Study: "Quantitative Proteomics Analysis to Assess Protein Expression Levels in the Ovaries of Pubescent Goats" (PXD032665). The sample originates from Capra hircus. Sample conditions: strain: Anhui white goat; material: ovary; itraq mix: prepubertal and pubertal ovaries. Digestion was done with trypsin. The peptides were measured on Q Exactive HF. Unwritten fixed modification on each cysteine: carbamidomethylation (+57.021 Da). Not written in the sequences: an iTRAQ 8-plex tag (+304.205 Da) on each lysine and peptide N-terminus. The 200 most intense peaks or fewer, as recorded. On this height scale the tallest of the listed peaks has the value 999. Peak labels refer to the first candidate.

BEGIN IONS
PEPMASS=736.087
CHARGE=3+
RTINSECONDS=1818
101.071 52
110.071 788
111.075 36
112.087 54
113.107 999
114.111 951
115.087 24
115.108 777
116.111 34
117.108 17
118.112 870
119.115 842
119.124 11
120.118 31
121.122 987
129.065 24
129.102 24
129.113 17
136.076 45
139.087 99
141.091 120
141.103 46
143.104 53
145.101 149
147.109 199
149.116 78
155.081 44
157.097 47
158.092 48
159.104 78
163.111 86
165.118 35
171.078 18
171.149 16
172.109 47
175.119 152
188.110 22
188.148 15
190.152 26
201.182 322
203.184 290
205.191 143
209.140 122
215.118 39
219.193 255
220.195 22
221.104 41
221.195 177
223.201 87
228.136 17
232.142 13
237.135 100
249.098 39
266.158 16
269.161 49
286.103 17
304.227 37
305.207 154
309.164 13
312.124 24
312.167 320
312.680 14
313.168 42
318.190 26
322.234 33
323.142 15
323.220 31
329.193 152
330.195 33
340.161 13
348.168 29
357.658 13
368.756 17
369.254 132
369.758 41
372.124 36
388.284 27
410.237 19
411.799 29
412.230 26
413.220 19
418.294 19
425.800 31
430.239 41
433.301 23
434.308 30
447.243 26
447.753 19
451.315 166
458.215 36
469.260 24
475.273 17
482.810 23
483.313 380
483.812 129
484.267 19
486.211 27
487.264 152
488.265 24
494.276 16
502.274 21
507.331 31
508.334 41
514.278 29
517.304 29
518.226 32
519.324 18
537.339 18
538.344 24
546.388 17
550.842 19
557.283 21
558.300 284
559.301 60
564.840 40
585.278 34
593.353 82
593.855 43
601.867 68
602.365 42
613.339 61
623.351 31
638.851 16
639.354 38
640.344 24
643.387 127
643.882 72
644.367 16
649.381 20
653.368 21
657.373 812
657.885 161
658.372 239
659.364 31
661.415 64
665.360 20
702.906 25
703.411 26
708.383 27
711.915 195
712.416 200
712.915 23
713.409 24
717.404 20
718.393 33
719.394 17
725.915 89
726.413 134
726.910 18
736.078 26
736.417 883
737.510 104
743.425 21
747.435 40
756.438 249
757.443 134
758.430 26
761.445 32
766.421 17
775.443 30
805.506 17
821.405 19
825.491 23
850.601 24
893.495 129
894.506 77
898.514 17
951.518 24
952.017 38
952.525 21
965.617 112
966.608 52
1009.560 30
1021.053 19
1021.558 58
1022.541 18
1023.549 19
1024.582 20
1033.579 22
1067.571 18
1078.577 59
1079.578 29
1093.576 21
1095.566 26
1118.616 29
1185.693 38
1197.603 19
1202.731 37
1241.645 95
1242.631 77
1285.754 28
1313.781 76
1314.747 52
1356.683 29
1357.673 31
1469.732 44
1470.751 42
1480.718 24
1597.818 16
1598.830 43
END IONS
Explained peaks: imm Q 101.071, imm H 110.071, imm H isotope 111.075, imm R-17 112.087, reporter ion 113.107, reporter ion 114.111, reporter ion 115.108, reporter ion 116.111, reporter ion 117.108, reporter ion 118.112, reporter ion 119.115, reporter ion 120.118, reporter ion 121.122, int AG 129.065, imm R 129.113, imm Y 136.076, int PG 155.081, y1-17 158.092, y1 175.119, int HV-28 209.140, y2-17 215.118, int VAG 228.136, y2 232.142, int HV 237.135, y3-17 312.167, y3-17 isotope 313.168, y3 329.193, y3 isotope 330.195, b1^2+ 369.254, b1^2+ isotope 369.758, y4-18 412.230, y4-17 413.220, b2^2+ 425.800, y4 430.239, y9^2+ 447.243, y5-18 469.260, b3^2+ 483.313, b3^2+ isotope 483.812, int YGQH 486.211, y5 487.264, y5 isotope 488.265, y10-18^2+ 502.274, y6 558.300, y6 isotope 559.301, b4^2+ 564.840, b5^2+ 593.353, b5^2+ isotope 593.855, y7-18 639.354, y7-17 640.344, y7 657.373, y7 isotope 658.372, b7-17^2+ 717.404, b7^2+ 725.915, b7^2+ isotope 726.413, b7^2+ 2nd isotope 726.910, y8 756.438, y8 isotope 757.443, b8^2+ 775.443, b2 850.601, y9 893.495, y9 isotope 894.506, b3 965.617, y10 1021.558, y11 1078.577, y11 isotope 1079.578, b5 1185.693, y12 1241.645, b6 1313.781, y13 1356.683, y14 1469.732
Proposed sequence: KLDYGQHVVAGTPGR (secure, 99%)
Modifications: only the fixed ones
Elemental formula: C84[13C]14H160N28[15N]2O27
Theoretical neutral mass: 2205.2480 Da
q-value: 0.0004
Observed mass: 2205.239 Da
Stretches of unproven order: none